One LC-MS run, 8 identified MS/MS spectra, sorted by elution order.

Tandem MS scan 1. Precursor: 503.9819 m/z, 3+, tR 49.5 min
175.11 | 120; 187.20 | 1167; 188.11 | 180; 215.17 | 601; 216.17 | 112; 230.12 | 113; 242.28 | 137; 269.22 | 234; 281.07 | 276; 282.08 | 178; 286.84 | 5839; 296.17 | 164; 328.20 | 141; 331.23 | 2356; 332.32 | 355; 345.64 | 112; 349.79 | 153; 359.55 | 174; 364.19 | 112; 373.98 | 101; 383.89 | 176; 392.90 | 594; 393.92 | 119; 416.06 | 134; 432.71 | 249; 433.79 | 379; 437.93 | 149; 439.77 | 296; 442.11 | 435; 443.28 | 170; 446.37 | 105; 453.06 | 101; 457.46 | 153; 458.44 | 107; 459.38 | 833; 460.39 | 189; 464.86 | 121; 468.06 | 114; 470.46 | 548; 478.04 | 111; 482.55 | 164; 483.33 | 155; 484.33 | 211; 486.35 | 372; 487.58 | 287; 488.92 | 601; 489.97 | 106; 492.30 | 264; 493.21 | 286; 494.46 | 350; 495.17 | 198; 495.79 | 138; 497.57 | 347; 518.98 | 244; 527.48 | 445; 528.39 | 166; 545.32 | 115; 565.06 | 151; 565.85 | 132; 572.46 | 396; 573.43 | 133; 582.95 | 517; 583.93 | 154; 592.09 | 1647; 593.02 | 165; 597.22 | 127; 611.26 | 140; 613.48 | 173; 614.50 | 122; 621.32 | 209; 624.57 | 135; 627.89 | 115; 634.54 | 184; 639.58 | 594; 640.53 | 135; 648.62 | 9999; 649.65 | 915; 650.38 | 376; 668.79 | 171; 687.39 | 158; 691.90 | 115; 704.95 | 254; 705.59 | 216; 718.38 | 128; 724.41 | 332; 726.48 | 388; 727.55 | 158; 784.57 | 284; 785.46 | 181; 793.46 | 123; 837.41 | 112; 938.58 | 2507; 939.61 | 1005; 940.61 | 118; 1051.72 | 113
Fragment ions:
- 187.20: a_2
- 215.17: b_2
- 286.84: y_5^2
- 331.23: y_3
- 392.90: y_7^2
- 459.38: y_4
- 460.39: y_4 iso1
- 527.48: y_9^2
- 572.46: y_5
- 573.43: y_5 iso1
- 582.95: y_10-18^2
- 592.09: y_10^2
- 648.62: y_11^2
- 704.95: y_12^2
- 726.48: b_6
- 727.55: b_6 iso1
- 784.57: y_7
- 785.46: y_7 iso1
- 938.58: b_8
- 939.61: b_8 iso1
Proposed peptides: {"TLLERIPDLKGVR": "firm, 99%"}
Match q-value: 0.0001 | Order not shown by the fragments: R5-I6, P7-D8, G11-R13

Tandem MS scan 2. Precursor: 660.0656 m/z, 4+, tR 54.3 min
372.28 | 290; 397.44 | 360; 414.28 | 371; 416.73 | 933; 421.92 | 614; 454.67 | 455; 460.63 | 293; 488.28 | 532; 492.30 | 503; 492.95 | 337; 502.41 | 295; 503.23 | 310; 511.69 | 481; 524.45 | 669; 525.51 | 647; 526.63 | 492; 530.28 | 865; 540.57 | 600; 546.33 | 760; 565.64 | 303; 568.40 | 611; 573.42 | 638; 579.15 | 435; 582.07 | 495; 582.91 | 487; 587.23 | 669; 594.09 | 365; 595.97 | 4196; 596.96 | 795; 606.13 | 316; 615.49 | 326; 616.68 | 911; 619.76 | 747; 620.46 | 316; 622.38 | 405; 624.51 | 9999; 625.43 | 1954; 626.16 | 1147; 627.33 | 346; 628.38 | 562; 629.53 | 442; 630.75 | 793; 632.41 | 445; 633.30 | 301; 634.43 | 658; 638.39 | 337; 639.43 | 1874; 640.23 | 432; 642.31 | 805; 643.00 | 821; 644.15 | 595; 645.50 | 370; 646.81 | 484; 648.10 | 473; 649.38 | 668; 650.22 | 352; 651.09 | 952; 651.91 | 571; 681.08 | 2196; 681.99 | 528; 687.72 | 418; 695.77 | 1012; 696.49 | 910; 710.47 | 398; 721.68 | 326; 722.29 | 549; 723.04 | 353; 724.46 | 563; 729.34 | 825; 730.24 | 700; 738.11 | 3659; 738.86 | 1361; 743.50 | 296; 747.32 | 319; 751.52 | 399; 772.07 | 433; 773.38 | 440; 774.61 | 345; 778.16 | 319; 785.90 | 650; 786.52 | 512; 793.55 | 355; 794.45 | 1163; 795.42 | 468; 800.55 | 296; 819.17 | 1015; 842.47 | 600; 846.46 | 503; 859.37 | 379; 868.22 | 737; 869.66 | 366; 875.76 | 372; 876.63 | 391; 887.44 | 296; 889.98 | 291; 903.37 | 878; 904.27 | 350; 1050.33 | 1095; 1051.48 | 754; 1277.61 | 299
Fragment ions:
- 416.73: y_12^3
- 530.28: y_15^3
- 595.97: y_11^2
- 624.51: y_12^2
- 639.43: b_11^2
- 681.08: y_13^2
- 695.77: b_12^2
- 738.11: y_14^2
- 794.45: y_15^2
- 842.47: y_8
- 903.37: b_8
- 904.27: b_8 iso1
- 1050.33: b_9
- 1051.48: b_9 iso1
- 1277.61: b_11
Proposed peptides: {"GGEHEDFMFLNLGPNHPSAHGAFR": "firm, 99%"}
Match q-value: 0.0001 | Order not shown by the fragments: G1-M8, P14-H16, P17-R24

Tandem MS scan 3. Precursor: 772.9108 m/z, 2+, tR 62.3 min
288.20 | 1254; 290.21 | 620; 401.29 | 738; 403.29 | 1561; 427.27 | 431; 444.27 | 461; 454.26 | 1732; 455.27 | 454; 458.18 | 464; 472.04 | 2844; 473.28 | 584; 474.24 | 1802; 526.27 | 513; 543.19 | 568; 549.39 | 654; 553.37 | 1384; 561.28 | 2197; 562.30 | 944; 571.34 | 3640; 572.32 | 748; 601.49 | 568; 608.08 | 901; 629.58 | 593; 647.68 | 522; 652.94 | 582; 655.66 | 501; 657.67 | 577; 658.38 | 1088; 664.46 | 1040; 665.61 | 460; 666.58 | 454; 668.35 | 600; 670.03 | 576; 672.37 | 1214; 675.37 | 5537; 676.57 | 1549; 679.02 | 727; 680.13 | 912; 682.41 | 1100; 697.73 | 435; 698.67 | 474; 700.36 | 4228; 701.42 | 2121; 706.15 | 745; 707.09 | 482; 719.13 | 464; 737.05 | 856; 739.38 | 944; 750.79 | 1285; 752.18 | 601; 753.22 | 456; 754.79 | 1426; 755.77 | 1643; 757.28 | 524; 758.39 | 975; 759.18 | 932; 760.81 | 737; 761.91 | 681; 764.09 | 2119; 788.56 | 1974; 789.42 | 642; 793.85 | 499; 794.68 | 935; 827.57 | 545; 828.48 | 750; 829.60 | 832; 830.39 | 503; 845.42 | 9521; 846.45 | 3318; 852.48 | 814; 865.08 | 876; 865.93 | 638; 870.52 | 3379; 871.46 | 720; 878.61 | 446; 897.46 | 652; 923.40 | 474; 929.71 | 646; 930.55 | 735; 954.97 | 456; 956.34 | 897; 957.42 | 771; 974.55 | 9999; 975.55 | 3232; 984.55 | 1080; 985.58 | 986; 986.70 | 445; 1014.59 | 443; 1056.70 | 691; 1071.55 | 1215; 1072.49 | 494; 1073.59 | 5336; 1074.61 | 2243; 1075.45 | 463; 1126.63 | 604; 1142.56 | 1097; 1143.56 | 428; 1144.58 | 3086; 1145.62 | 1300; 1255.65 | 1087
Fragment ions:
- 288.20: b_3
- 290.21: y_2
- 401.29: b_4
- 403.29: y_3
- 444.27: a_5
- 454.26: b_5-18
- 474.24: y_4
- 553.37: b_6-18
- 561.28: y_5
- 562.30: y_5 iso1
- 571.34: b_6
- 572.32: b_6 iso1
- 658.38: y_6-17
- 672.37: a_7
- 675.37: y_6
- 682.41: b_7-18
- 700.36: b_7
- 701.42: b_7 iso1
- 739.38: b_8-18
- 764.09: precursor-18^2
- 788.56: y_7
- 789.42: y_7 iso1
- 828.48: y_8-17
- 845.42: y_8
- 846.45: y_8 iso1
- 852.48: b_9-18
- 870.52: b_9
- 871.46: b_9 iso1
- 974.55: y_9
- 975.55: y_9 iso1
- 984.55: b_10
- 1071.55: b_11
- 1072.49: b_11 iso1
- 1073.59: y_10
- 1074.61: y_10 iso1
- 1126.63: y_11-18
- 1142.56: b_12
- 1143.56: b_12 iso1
- 1144.58: y_11
- 1145.62: y_11 iso1
- 1255.65: b_13
Proposed peptides: {"TDALAVEGLNSALDR": "firm, 99%"}
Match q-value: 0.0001 | Order not shown by the fragments: T1-A3, D14-R15

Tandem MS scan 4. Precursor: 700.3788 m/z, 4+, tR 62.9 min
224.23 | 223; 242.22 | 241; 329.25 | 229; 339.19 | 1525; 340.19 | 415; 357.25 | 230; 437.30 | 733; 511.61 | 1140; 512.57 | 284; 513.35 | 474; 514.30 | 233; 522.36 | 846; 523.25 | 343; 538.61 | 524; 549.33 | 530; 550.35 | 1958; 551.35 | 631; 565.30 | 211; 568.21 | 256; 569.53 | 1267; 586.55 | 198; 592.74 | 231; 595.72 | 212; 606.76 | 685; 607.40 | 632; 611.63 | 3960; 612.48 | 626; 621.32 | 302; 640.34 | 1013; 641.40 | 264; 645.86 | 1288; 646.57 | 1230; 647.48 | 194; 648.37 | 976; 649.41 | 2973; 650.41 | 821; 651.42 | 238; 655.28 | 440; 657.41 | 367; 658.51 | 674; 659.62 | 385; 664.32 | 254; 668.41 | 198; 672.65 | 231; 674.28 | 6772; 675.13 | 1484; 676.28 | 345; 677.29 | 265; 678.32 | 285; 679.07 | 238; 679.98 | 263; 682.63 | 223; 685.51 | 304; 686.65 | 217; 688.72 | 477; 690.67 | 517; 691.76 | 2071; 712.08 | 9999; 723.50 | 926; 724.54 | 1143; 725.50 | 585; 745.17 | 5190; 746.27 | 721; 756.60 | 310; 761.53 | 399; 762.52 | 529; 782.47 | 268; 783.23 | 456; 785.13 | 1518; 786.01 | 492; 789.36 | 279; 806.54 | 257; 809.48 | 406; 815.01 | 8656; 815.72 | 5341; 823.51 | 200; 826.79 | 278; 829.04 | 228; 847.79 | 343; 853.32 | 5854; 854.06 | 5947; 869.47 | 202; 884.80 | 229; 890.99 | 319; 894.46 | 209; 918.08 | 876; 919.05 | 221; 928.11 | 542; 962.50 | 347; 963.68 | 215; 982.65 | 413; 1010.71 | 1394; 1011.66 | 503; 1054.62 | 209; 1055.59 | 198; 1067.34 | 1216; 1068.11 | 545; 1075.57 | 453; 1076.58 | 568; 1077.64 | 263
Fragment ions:
- 242.22: b_2
- 339.19: b_3-18
- 357.25: b_3
- 550.35: b_5-17
- 551.35: b_5-17 iso1
- 569.53: y_14^3
- 645.86: y_11^2
- 648.37: b_6-18
- 674.28: y_17^3
- 678.32: y_5
- 712.08: y_18^3
- 745.17: y_19^3
- 785.13: y_13^2
- 806.54: y_6
- 815.01: y_21^3
- 853.32: y_14^2 or y_22^3
- 918.08: y_15^2
- 962.50: y_8
- 963.68: y_8 iso1
- 1010.71: y_17^2
- 1067.34: y_18^2
Proposed peptides: {"QLDPLVIGQEHYDTARGVQYVLQR": "firm, 99%"}
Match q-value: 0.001 | Order not shown by the fragments: Q1-L2, P4-L5, G8-Q9, Y12-D13, T14-R16, G17-V18, Y20-R24

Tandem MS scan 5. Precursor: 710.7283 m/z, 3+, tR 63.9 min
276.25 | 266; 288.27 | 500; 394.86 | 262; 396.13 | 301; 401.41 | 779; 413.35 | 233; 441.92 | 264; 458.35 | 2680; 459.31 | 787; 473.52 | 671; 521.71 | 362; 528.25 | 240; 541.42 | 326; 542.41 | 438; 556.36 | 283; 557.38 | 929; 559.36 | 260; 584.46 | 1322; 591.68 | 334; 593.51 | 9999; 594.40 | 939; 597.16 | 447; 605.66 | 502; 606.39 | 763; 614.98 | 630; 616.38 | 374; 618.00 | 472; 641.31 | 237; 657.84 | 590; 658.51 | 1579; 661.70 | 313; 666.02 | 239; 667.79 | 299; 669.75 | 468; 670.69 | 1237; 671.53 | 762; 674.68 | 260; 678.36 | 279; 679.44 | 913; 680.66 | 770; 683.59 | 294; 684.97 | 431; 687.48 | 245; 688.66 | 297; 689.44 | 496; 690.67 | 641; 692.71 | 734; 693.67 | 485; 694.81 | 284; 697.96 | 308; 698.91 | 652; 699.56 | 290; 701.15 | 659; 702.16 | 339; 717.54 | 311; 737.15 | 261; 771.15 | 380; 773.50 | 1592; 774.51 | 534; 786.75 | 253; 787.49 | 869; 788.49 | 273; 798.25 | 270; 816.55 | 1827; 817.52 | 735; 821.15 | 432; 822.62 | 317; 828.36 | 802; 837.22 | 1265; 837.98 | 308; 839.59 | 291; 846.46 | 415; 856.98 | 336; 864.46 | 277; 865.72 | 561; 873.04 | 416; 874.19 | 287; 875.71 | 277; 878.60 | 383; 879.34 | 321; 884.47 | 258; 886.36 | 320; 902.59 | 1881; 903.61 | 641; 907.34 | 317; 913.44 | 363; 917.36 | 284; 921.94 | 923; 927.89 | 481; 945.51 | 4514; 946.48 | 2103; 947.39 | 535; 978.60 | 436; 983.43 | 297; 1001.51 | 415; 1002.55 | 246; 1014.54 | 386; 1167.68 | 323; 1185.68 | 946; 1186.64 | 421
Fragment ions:
- 276.25: b_2
- 288.27: y_2
- 401.41: y_3
- 458.35: y_4
- 459.31: y_4 iso1
- 557.38: y_5
- 584.46: y_11-18^2
- 593.51: y_11^2
- 658.51: y_6
- 670.69: b_12-18^2
- 679.44: b_12^2
- 717.54: b_6
- 773.50: y_7
- 774.51: y_7 iso1
- 787.49: b_14^2
- 816.55: b_7
- 817.52: b_7 iso1
- 837.22: b_15^2
- 902.59: y_8
- 903.61: y_8 iso1
- 921.94: b_17^2
- 945.51: b_8
- 946.48: b_8 iso1
- 1001.51: y_9
- 1002.55: y_9 iso1
- 1185.68: y_11
- 1186.64: y_11 iso1
Proposed peptides: {"FQKVDVVEPSVEDTVGILR": "firm, 99%"}
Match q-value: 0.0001 | Order not shown by the fragments: F1-Q2, K3-V6, P9-S10, L18-R19

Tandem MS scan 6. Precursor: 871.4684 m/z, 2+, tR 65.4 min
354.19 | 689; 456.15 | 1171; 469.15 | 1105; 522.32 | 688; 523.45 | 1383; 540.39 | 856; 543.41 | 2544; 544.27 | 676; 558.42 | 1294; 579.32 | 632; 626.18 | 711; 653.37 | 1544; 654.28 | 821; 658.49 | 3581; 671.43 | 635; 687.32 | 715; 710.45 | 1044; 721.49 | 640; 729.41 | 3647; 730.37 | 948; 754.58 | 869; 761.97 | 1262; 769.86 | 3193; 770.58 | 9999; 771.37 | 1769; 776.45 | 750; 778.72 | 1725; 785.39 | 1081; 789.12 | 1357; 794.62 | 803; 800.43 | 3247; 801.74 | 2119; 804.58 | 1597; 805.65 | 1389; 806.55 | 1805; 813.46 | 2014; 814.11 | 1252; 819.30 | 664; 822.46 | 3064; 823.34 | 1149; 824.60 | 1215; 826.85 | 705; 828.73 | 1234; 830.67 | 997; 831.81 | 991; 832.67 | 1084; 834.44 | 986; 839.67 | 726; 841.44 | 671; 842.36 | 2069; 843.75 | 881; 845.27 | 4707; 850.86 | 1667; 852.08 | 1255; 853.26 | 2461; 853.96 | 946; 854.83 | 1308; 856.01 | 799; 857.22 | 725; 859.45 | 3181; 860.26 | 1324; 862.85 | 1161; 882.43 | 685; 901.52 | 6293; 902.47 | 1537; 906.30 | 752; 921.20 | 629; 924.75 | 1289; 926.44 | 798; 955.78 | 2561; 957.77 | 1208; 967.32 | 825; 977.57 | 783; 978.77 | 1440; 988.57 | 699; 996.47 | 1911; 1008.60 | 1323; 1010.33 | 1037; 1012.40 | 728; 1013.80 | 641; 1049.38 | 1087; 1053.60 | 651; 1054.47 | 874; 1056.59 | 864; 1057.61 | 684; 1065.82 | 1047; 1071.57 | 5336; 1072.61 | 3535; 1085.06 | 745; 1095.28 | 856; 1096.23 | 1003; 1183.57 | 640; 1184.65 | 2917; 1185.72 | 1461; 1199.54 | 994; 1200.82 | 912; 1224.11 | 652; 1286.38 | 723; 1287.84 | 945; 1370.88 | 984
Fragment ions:
- 354.19: b_4-18
- 543.41: y_5
- 544.27: y_5 iso1
- 653.37: b_7-18
- 658.49: y_6
- 671.43: b_7
- 710.45: b_8-18
- 721.49: y_15^2
- 729.41: y_7
- 730.37: y_7 iso1
- 800.43: y_8
- 813.46: a_9
- 841.44: b_9
- 901.52: y_9
- 902.47: y_9 iso1
- 996.47: b_11-17
- 1053.60: y_11-18
- 1056.59: a_12
- 1071.57: y_11
- 1072.61: y_11 iso1
- 1184.65: y_12
- 1185.72: y_12 iso1
- 1199.54: b_13
- 1370.88: y_14
Proposed peptides: {"ENGASVLGLTAADSPLAR": "firm, 99%"}
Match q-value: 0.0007 | Order not shown by the fragments: E1-G3, S5-V6, G8-L9, S14-R18

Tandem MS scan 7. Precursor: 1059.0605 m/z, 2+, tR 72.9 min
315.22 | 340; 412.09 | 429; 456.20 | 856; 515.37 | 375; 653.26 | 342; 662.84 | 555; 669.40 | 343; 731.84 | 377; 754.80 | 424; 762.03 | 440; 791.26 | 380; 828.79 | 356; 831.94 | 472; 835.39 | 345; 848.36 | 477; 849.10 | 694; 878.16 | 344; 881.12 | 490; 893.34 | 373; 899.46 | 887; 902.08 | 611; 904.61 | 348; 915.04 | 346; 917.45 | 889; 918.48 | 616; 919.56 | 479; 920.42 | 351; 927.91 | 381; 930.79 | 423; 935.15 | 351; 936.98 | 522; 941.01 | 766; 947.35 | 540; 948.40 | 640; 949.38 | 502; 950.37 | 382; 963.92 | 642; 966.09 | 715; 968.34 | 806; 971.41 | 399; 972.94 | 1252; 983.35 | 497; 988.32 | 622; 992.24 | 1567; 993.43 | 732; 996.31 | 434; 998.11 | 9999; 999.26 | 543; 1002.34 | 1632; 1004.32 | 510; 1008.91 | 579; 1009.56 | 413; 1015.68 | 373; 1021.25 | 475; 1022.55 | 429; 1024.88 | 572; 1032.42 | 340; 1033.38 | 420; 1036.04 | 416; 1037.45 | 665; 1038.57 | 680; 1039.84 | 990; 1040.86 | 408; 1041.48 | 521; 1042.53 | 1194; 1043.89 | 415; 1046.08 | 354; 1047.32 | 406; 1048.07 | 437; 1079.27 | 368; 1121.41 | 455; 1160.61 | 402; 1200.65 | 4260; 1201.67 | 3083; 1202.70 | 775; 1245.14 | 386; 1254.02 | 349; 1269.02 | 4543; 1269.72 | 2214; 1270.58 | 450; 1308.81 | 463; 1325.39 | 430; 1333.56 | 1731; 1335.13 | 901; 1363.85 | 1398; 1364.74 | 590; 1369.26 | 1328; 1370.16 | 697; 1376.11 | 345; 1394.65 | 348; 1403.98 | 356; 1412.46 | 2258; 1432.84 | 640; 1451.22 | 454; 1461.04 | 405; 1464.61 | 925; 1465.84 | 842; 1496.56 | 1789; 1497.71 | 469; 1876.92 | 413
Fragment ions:
- 515.37: y_4
- 653.26: b_5
- 791.26: y_6
- 848.36: y_7
- 899.46: b_7-18
- 917.45: b_7
- 918.48: b_7 iso1
- 947.35: y_8
- 1002.34: y_17^2
- 1200.65: y_11
- 1201.67: y_11 iso1
- 1269.72: b_11
- 1270.58: b_11 iso1
- 1308.81: b_12-18
- 1363.85: y_12
- 1364.74: y_12 iso1
- 1464.61: y_13
Proposed peptides: {"LKYTFTYPGVVGEFPGWR": "firm, 99%"}
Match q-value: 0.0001 | Order not shown by the fragments: K2-F5, P8-V10, E13-F14, P15-R18

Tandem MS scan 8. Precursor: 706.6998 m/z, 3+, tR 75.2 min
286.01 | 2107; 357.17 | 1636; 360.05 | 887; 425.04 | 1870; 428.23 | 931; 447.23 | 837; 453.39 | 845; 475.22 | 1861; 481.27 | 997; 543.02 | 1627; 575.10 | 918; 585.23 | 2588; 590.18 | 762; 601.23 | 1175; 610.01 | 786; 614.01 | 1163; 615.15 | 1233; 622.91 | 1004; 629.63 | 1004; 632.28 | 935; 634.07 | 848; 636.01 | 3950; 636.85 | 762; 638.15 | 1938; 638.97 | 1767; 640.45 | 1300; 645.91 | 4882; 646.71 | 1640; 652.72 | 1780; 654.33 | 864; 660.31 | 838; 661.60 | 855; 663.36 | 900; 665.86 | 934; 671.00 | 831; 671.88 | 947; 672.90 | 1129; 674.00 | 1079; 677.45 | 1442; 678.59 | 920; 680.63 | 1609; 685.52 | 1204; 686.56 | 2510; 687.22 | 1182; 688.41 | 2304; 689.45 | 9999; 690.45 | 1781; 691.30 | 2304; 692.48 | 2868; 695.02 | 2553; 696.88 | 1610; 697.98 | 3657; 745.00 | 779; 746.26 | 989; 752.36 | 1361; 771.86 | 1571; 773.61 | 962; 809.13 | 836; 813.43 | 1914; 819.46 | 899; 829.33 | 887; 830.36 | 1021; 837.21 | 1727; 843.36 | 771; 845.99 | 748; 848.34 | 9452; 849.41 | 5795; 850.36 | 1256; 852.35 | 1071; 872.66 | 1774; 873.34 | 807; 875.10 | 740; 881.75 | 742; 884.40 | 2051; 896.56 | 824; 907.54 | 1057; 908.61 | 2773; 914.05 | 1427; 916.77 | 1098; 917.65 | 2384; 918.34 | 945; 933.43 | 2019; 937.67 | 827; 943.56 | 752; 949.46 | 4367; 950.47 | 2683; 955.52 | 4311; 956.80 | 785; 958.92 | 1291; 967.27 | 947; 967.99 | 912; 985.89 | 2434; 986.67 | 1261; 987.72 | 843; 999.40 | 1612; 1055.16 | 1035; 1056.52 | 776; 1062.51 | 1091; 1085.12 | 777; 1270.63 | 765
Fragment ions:
- 286.01: b_3
- 357.17: b_4
- 360.05: y_3
- 428.23: b_5
- 585.23: b_12^2
- 636.01: b_13^2 or y_5
- 845.99: y_15^2
- 848.34: y_7
- 849.41: y_7 iso1
- 881.75: y_16^2
- 943.56: b_10
- 949.46: y_8
- 950.47: y_8 iso1
- 1056.52: b_11
- 1062.51: y_9
- 1270.63: b_13
Proposed peptides: {"DAVAAADVVMILTPDEFQGR": "firm, 99%"}
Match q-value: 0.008 | Order not shown by the fragments: D1-V3, A6-M10, P14-F17, Q18-R20

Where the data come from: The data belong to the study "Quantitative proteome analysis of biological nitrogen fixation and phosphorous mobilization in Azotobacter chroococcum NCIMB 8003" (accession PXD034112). Experimental condition: organism: Azotobacter chroococcum; strain: NCIMB 8003; material: cells. The protease here was trypsin. Setup: Orbitrap Fusion, CID. Fragments were measured at unit resolution, so match them within 0.5 m/z.